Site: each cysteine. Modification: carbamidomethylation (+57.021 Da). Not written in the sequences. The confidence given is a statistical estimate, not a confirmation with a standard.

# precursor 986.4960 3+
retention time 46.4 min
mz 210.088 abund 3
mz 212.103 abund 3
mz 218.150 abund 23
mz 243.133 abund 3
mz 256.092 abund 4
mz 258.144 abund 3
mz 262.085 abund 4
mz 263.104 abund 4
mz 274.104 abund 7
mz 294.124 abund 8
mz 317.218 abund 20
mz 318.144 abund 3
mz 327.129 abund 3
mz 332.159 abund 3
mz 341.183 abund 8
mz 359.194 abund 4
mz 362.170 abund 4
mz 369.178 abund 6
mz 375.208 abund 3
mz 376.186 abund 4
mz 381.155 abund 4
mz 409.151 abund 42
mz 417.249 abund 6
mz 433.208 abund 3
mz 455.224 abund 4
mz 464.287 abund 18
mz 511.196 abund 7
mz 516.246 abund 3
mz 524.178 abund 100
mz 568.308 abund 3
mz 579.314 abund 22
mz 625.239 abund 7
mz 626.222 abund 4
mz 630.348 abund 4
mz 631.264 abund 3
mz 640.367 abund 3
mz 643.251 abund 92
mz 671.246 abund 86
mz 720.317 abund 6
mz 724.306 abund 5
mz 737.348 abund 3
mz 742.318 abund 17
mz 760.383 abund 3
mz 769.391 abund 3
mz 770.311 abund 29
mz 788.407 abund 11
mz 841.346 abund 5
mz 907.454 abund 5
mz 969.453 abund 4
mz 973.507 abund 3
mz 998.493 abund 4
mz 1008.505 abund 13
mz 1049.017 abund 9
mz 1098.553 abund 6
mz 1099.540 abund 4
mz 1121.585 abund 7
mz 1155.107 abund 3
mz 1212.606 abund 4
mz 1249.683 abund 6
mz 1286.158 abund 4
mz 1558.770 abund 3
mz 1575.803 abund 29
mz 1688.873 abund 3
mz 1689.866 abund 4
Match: ESGLFDLVTCFLPNDKITFEVDLER 99%
Mods: only the fixed ones
Molecular formula: C133H205N31O43S
Theoretical neutral mass: 2956.4528 Da
Precursor mass error: +4.5 ppm
Share of listed intensity explained: 20%
Cleavages seen: 15 of 24
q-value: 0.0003
Protein's organism: Trichuris suis
Annotated peaks: 1575.803 y13; 1008.505 y8; 788.407 y13^2+; 1049.017 y17^2+; 274.104 b3; 1121.585 y9; 1249.683 y10; 369.178 b4-18; 417.249 y3; 1098.553 y18^2+; 907.454 y7; 1212.606 y20^2+; 998.493 y16^2+; 256.092 b3-18; 1689.866 y14 isotope; 1099.540 b19^2+; 1286.158 y21^2+; 760.383 y6; 1688.873 y14; 631.264 b6-18; 1155.107 y19^2+; 1558.770 y13-17; 516.246 b5-18

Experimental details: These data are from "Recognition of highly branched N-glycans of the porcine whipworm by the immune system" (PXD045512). Origin (species): Trichuris suis. Cleaved with trypsin. Tandem mass spectra were obtained on Q Exactive.